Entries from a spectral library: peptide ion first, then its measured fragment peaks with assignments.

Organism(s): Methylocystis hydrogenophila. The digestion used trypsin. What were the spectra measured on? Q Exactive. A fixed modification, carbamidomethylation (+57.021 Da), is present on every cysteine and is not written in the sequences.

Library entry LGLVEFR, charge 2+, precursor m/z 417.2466
```text
69.178: 1
70.066: 4
72.081: 6 (Imm-V)
84.081: 1
86.097: 100 (Imm-L/I)
120.081: 21 (Imm-F)
129.102: 2
130.086: 1
136.076: 2
143.118: 6 (a2)
147.113: 3
158.092: 2 (y1-NH3)
171.113: 10 (b2)
175.119: 6 (y1)
183.150: 1
185.165: 7 (int(LV-CO))
201.123: 1 (int(VE-CO))
213.160: 2 (int(LV))
217.098: 1
229.119: 1 (int(VE))
235.107: 2
239.176: 1
263.103: 1
279.097: 1
284.197: 4 (b3)
294.181: 4
305.161: 2 (y2-NH3)
322.187: 12 (y2)
392.181: 1
451.230: 14 (y3)
550.298: 18 (y4)
570.331: 1
609.386: 1
663.382: 8 (y5)
685.359: 2
720.403: 24 (y6)
```
Estimated probability: 99%

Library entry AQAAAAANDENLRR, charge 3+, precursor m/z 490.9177
```text
69.451: 2
70.066: 7
84.045: 3 (Imm-E-H2O)
84.081: 4
86.097: 4 (Imm-L/I)
89.072: 36
101.071: 2 (Imm-Q)
110.072: 2
112.087: 4 (Imm-R-NH3)
115.087: 8 (int(AA-CO))
129.102: 6
143.082: 15 (int(AA))
155.081: 3
166.050: 9
169.097: 3
172.108: 4 (a2)
175.119: 16 (y1)
183.076: 27 (b2-NH3)
187.071: 3
200.103: 45 (b2)
204.134: 3
214.119: 12 (int(AAA))
226.118: 1
234.144: 1
254.114: 3 (b3-NH3)
257.159: 1
271.140: 10 (b3)
285.155: 6 (int(AAAA))
314.195: 1 (y2-NH3)
325.151: 3 (b4-NH3)
344.198: 13 (y5^2)
356.193: 1
376.713: 4
401.711: 1 (y6^2)
458.734: 3 (y7^2)
459.235: 3
461.233: 10
479.566: 1
494.252: 11 (y8^2)
521.258: 1 (y9-NH3^2)
529.771: 18 (y9^2)
541.321: 2 (y4-NH3)
556.294: 2
565.289: 31 (y10^2)
600.807: 38 (y11^2)
600.904: 1
627.325: 3 (y12-H2O^2)
627.813: 4 (y12-NH3^2)
636.326: 100 (y12^2)
670.361: 3 (y5-NH3)
687.383: 3 (y5)
691.841: 16 (y13-NH3^2)
722.391: 4
752.426: 6
899.429: 4 (y7-NH3)
970.463: 3 (y8-NH3)
```
Estimated probability: 99%

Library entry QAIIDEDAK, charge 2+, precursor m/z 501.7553
```text
70.066: 23
72.081: 34
84.045: 18 (Imm-E-H2O)
84.081: 21 (Imm-K-NH3)
86.097: 100 (Imm-L/I)
101.071: 17 (a1)
102.055: 9 (Imm-E)
110.072: 48
120.081: 8
129.102: 34 (y1-H2O)
130.086: 14 (y1-NH3)
133.043: 87
147.113: 36 (y1)
155.081: 7
157.133: 67
158.092: 7
159.092: 32
168.077: 9
172.108: 6 (a2)
175.119: 29
182.092: 9 (b2-H2O)
185.128: 23
186.087: 14
187.087: 6
200.103: 6 (b2)
212.103: 6
218.150: 39 (y2)
240.134: 7
244.166: 38
246.181: 10
283.140: 6
285.156: 9
289.129: 11 (y5^2)
317.124: 8
345.158: 10
351.165: 7
355.198: 6
373.218: 7
400.192: 8
404.213: 22
409.196: 19
412.182: 14
446.262: 6
454.208: 9
462.219: 6 (y4)
484.218: 7
492.750: 61 (parent-H2O^2)
511.251: 8
515.245: 12
532.272: 17
560.307: 7
572.210: 8
577.246: 21 (y5)
599.315: 8
647.299: 6
657.357: 57
687.380: 15
690.330: 21 (y6)
718.350: 21
767.351: 16 (b7-H2O)
803.412: 12 (y7)
817.390: 25
866.436: 12
874.438: 8
```
Estimated probability: 90%

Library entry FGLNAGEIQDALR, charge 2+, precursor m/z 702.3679
```text
102.055: 5 (Imm-E)
110.072: 8
120.081: 45 (Imm-F)
129.102: 9
133.061: 8
136.076: 11
143.118: 8 (int(GL-CO))
147.113: 5
157.134: 7 (int(AL-CO))
158.092: 7 (y1-NH3)
169.134: 3
171.113: 8 (int(GL))
175.119: 19 (y1)
177.103: 4 (a2)
183.113: 4
183.149: 6
185.128: 5 (int(AL))
186.087: 9 (int(NA))
187.071: 4 (int(GE))
197.128: 3
201.123: 5
205.097: 26 (b2)
211.144: 4
217.097: 3
228.135: 12 (int(LN))
229.118: 5
232.141: 3
242.150: 3 (int(IQ))
244.093: 6 (int(QD))
273.159: 3
285.156: 7 (int(GLN))
288.202: 4 (y2)
300.153: 6 (int(GEI))
318.182: 10 (b3)
356.192: 8 (int(GLNA))
359.240: 16 (y3)
373.147: 4
387.203: 15
390.177: 5
415.197: 10 (b4-NH3)
432.223: 9 (b4)
458.240: 11
474.268: 12 (y4)
486.234: 7 (b5-NH3)
503.261: 8 (b5)
601.332: 5
602.327: 25 (y5)
672.301: 4 (b7-NH3)
685.344: 4
693.368: 5 (parent-H2O^2)
693.859: 7 (parent-NH3^2)
715.410: 33 (y6)
844.453: 18 (y7)
884.452: 4 (y8-NH3)
901.473: 100 (y8)
949.525: 5
970.474: 3
972.511: 50 (y9)
982.488: 4
1005.530: 4
1069.521: 7 (y10-NH3)
1086.554: 45 (y10)
1199.620: 4
1256.656: 6 (y12)
```
Estimated probability: 99%

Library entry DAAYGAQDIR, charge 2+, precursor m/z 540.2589
```text
84.045: 3 (Imm-Q-NH3)
84.081: 8
86.097: 15 (Imm-L/I)
88.040: 3 (a1)
101.071: 4 (Imm-Q)
102.055: 3
110.072: 5
115.087: 2 (int(AA-CO))
116.071: 2
120.081: 4
129.066: 2 (int(GA))
129.102: 14
130.086: 3
136.076: 44 (Imm-Y)
141.066: 4
141.102: 1
143.081: 2 (int(AA))
143.118: 3
147.113: 5
159.076: 44 (a2)
159.091: 2
169.097: 2
173.128: 10
175.119: 16 (y1)
185.092: 2
187.071: 100 (b2)
193.097: 2 (int(YG-CO))
197.128: 2
201.124: 4
204.134: 3
207.113: 20 (int(AY-CO))
212.102: 2
213.087: 12
215.139: 3
218.150: 1
221.091: 5 (int(YG))
235.107: 7 (int(AY))
244.092: 2 (int(QD))
244.166: 2
258.108: 54 (b3)
288.203: 43 (y2)
292.130: 5 (int(AYG))
315.130: 2 (int(AQD))
372.151: 2 (int(GAQD))
403.236: 4
411.708: 7 (y7^2)
452.231: 2
453.743: 2
461.240: 1
463.569: 3
509.313: 1
531.293: 9 (y4)
534.271: 3
535.216: 2
602.325: 14 (y5)
606.358: 2
642.322: 2 (y6-NH3)
646.321: 2
652.834: 5
659.347: 97 (y6)
720.375: 2
822.411: 50 (y7)
893.447: 19 (y8)
974.476: 2
```
Estimated probability: 99%

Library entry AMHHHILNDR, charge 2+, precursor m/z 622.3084
```text
110.072: 74 (Imm-H)
112.087: 2 (Imm-R-NH3)
127.087: 6
129.103: 9
130.086: 4
131.082: 11
138.066: 3
147.113: 5
155.093: 2
156.077: 2
159.077: 5
175.090: 5 (a2)
175.119: 39 (y1)
195.085: 1
247.131: 10 (int(HH-CO))
251.151: 2 (int(HI))
258.098: 9
269.107: 2 (int(MH))
274.103: 2
275.125: 25 (int(HH))
297.105: 1
322.133: 16 (b3-H2O)
340.144: 60 (b3)
384.212: 12 (y6^2)
387.167: 2 (y3-NH3)
388.210: 2 (int(HHI))
394.173: 2
404.189: 7 (y3)
449.207: 22 (a4)
452.741: 40 (y7^2)
453.251: 11
477.203: 20 (b4)
497.548: 2
500.246: 2 (y4-NH3)
503.752: 12
512.266: 2 (y8-H2O^2)
512.758: 2 (y8-NH3^2)
517.274: 22 (y4)
519.232: 2
521.271: 49 (y8^2)
586.270: 7 (a5)
586.793: 9 (y9^2)
593.308: 2
604.789: 8
613.305: 6 (parent-H2O^2)
614.260: 13 (b5)
630.357: 37 (y5)
676.789: 4
727.348: 8 (b6)
730.370: 5
735.632: 2
745.312: 2
749.396: 2
750.393: 5 (y6-NH3)
767.415: 100 (y6)
794.373: 2
795.847: 2
840.428: 3 (b7)
844.836: 3
853.354: 7
887.455: 2 (y7-NH3)
904.474: 58 (y7)
1041.531: 6 (y8)
1069.507: 6 (b9)
```
Estimated probability: 99%